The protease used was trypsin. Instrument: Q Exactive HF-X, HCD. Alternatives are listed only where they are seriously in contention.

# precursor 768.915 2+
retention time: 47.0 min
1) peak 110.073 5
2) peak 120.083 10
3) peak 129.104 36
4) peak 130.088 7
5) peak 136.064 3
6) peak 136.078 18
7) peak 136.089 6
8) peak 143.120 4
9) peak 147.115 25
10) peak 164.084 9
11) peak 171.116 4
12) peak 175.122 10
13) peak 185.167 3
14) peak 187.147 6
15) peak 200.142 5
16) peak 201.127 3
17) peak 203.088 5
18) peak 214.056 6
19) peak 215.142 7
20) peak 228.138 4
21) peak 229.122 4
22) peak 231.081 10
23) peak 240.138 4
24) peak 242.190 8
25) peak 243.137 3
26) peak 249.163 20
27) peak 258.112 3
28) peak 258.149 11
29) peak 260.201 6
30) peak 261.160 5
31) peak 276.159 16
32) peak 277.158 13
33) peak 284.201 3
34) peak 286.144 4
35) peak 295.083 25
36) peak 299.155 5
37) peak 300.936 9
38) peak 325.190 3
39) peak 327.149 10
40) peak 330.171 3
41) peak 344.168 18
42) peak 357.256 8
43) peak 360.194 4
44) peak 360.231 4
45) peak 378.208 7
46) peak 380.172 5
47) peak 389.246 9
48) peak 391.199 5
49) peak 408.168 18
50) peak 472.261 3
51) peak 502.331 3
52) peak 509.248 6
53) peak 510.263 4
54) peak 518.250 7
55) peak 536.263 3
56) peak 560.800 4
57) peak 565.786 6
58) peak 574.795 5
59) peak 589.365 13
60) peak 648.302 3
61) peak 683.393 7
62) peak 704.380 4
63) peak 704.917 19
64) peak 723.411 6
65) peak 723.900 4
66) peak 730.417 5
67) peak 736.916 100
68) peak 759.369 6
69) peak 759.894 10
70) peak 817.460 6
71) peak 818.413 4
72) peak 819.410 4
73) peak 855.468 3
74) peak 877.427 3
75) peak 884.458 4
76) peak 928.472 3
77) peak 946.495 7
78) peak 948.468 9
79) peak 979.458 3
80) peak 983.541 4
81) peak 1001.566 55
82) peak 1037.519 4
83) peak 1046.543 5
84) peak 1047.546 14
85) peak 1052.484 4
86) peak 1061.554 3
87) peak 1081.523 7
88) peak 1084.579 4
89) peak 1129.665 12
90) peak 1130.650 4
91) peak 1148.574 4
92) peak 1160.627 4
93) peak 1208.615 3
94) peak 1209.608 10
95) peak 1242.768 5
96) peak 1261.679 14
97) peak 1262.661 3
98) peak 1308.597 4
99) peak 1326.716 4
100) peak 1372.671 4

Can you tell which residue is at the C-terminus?
K, lysine.

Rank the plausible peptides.
#1 M(ox)M(ox)IKPSIDSLLEK - secure

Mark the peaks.
129.104: y1-H2O
130.088: y1-NH3
147.115: y1
231.081: b2-CH4SO
258.149: y2-H2O
276.159: y2
295.083: b2
344.168: b3-CH4SO
380.172: a3
389.246: y3
408.168: b3
502.331: y4
509.248: b9-H2O^2
518.250: b9^2
536.263: b4
565.786: b10-H2O^2
574.795: b10^2
589.365: y5
736.916: parent-CH4SO^2
948.468: b8
983.541: y9-H2O
1001.566: y9
1084.579: b10-CH4SO
1129.665: y10
1148.574: b10
1261.679: b11
1326.716: b12-CH4SO